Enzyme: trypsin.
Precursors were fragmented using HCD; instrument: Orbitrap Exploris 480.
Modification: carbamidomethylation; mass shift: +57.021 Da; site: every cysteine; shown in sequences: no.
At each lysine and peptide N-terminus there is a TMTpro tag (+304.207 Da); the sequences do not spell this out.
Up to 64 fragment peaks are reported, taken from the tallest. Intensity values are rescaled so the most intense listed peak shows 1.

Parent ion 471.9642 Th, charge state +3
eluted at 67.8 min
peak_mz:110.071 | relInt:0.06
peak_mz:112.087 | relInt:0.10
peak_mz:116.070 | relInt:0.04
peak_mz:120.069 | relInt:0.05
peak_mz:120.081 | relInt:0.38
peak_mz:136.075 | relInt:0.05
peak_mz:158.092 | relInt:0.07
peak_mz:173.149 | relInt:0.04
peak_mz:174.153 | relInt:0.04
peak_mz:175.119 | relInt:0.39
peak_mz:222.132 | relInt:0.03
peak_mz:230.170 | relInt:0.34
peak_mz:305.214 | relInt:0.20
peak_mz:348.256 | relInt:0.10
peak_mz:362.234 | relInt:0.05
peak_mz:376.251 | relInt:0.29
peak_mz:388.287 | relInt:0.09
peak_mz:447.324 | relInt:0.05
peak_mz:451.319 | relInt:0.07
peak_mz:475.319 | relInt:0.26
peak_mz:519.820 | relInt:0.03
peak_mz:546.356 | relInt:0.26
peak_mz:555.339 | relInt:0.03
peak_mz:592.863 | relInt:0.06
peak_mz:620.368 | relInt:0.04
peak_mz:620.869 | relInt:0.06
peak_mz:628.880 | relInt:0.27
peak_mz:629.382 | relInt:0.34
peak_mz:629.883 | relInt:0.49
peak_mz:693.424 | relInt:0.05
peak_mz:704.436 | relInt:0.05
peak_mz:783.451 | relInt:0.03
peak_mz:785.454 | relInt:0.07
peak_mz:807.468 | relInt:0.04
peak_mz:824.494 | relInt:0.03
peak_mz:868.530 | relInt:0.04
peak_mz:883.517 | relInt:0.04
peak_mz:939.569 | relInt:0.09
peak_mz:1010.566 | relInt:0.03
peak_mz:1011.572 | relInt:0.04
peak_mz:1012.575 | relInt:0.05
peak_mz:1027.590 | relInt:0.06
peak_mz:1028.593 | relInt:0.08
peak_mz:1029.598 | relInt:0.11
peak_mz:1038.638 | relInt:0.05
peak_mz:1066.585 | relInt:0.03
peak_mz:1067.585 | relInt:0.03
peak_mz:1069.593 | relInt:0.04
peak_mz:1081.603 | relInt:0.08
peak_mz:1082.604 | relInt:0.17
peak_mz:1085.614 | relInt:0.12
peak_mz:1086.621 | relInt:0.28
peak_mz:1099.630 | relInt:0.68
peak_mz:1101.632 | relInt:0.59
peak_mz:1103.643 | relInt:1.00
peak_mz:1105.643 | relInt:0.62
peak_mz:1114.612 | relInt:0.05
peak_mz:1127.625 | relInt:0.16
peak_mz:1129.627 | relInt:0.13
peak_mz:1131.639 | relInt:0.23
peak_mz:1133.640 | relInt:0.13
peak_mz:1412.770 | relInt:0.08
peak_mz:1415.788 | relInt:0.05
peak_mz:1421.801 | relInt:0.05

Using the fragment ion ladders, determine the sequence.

A precursor at m/z 471.9642 with charge 3+ means a neutral mass of 1412.871 Da.

y-ion series, C-terminus onward, starting at 19.018 (water plus a proton):
y1 175.119: +156.101 = R
y(n) 868.530: +693.411 = unidentified residues
y(n) 939.569: +71.039 = A
y(n) 1038.638: +99.069 = V
Delta (MH+ - last y): 375.24 = A with the terminal +304.21

From a start of one proton (1.007), the b ions read from the N-terminal end:
b1 376.251: +375.244 = A with the terminal +304.21
b2 475.319: +99.068 = V
b3 546.356: +71.037 = A
b4 693.424: +147.068 = F
b5 807.468: +114.044 = N
The gap from the last b ion to the whole peptide (MH+, less water) is 588.40, which corresponds to a gap (could be K(+304.21) + R, in either order)

b 807.468 plus y 175.119 differs from the neutral mass plus two protons by 432.30 = K(+304.21)

matched_peptide = AVAFNKR; calculated_mass = 1412.875 Da.

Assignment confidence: confident
Marked peaks: 112.087 immonium R-NH3, 120.081 immonium F, 158.092 y1-NH3, 175.119 y1, 305.214 tag ion, 348.256 a1, 376.251 b1, 447.324 a2, 475.319 b2, 519.820 y6²⁺, 546.356 b3, 693.424 b4, 704.436 y3-NH3, 807.468 b5, 868.530 y4, 939.569 y5, 1038.638 y6